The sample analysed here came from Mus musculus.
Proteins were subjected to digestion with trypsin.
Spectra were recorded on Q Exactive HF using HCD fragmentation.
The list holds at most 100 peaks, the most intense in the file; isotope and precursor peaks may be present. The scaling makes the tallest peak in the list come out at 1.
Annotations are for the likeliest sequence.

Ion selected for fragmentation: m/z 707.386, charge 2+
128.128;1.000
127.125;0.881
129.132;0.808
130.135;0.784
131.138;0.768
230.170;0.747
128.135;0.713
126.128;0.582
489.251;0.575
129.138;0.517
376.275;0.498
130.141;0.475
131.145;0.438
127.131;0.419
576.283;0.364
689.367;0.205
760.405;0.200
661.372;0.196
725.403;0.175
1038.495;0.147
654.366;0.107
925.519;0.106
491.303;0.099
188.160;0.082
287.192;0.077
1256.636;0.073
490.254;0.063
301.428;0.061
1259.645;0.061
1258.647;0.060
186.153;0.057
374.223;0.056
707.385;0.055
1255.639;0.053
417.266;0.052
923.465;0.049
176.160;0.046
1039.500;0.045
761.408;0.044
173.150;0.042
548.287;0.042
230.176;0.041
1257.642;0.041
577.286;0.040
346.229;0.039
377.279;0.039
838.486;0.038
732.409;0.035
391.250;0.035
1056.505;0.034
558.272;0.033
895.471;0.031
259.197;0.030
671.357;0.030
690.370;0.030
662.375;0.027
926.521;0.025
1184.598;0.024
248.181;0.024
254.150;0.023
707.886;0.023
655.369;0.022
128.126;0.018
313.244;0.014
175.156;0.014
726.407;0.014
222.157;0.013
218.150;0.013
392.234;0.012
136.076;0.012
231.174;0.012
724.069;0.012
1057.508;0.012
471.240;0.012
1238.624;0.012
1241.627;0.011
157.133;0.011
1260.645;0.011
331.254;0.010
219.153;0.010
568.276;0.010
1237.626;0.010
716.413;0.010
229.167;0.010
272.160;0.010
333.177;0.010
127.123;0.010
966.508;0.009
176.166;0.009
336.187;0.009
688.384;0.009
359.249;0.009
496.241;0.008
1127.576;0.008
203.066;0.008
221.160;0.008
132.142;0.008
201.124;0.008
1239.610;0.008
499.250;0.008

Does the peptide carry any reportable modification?
Yes, it carries a TMT 6/10/11-plex tag on the N-terminus and a TMT 6/10/11-plex tag on K9.

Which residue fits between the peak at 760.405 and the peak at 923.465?
Gap: 163.060 | Match: tyrosine (Y) | Residue mass: 163.063

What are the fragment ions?
376.275,y1 +K[TMT6plex]
491.303,y2 +D
654.366,y3 +Y
725.403,y4 +A
838.486,y5 +I
925.519,y6 +S
1127.576,y8 +SD
287.192,b1 +[TMT6plex]-G
374.223,b2 +S
489.251,b3 +D
576.283,b4 +S
689.367,b5 +I
760.405,b6 +A
923.465,b7 +Y
1038.495,b8 +D
359.249,y1-NH3
471.240,b3-H2O
558.272,b4-H2O
671.357,b5-H2O
259.197,a1
346.229,a2
548.287,a4
661.372,a5
732.409,a6
895.471,a7
707.385,prec²⁺
201.124,int. SI
203.066,int. SD
254.150,int. SIA-H2O
272.160,int. SIA
136.076,immonium Y
230.170,tag ion
126.128,tag reporter
127.123,tag reporter
127.125,tag reporter
127.131,tag reporter
128.126,tag reporter
128.128,tag reporter
128.135,tag reporter
129.132,tag reporter
129.138,tag reporter
130.135,tag reporter
130.141,tag reporter
131.138,tag reporter
131.145,tag reporter
132.142,tag reporter 13C
231.174,tag ion 13C
377.279,y1 13C
490.254,b3 13C
577.286,b4 13C
655.369,y3 13C
662.375,a5 13C
690.370,b5 13C
707.886,prec²⁺ 13C
726.407,y4 13C
761.408,b6 13C
926.521,y6 13C
1039.500,b8 13C

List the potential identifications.
  [TMT6plex]-GSDSIAYDK[TMT6plex] 0.99

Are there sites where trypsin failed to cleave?
Count: 0.

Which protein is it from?
Alpha-adducin (Add1, Q9QYC0), residues 132 to 140.

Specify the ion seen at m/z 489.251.
It is b3 at m/z 489.251: the first 3 residues (GSD), charge 1+.

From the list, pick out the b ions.
b1, b2, b3, b4, b5, b6, b7 and b8.